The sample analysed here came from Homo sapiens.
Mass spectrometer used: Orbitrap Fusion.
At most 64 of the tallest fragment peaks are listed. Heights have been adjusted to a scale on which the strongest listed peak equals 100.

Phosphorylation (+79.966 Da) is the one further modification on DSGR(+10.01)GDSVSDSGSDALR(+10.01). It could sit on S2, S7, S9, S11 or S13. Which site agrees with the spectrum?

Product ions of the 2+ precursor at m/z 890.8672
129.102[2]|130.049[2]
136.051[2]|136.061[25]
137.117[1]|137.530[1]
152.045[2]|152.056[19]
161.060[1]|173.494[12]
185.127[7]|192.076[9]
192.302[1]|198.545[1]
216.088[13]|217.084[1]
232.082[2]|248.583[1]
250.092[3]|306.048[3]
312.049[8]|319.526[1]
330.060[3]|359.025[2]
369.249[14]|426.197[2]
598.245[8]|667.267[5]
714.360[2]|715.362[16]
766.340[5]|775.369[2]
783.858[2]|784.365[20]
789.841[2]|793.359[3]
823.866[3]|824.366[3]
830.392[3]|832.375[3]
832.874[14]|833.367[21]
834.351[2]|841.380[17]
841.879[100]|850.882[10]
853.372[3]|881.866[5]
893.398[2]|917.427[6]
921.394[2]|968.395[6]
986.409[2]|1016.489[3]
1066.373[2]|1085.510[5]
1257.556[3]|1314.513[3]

The residue carrying it is S7: DSGR(+10.01)GDS(+79.97)VSDSGSDALR(+10.01). The signal assigned to y9 at 917.427 and y10 at 1016.489 is compatible with S7 and not with S9. The modification must be on S7, not on S11, to fit y7 at 715.362, y9 at 917.427 and y10 at 1016.489. The modification must be on S7, not on S2, to fit b4 at 426.197, b6 at 598.245 and y15(2+) at 789.841.

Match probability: 0.99
Ion assignments: 185.127: y1, 369.249: y3, 715.362: y7, 830.392: y8, 917.427: y9, 1016.489: y10, 789.841: y15(2+), 833.367: y16(2+), 426.197: b4, 598.245: b6, 1066.373: b10, 1085.510: y11-98, 1257.556: y13-98, 784.365: y16-98(2+), 667.267: b7-98, 766.340: b8-98, 853.372: b9-98, 968.395: b10-98, 1314.513: b14-98, 841.879: precursor-98(2+), 881.866: precursor-18(2+)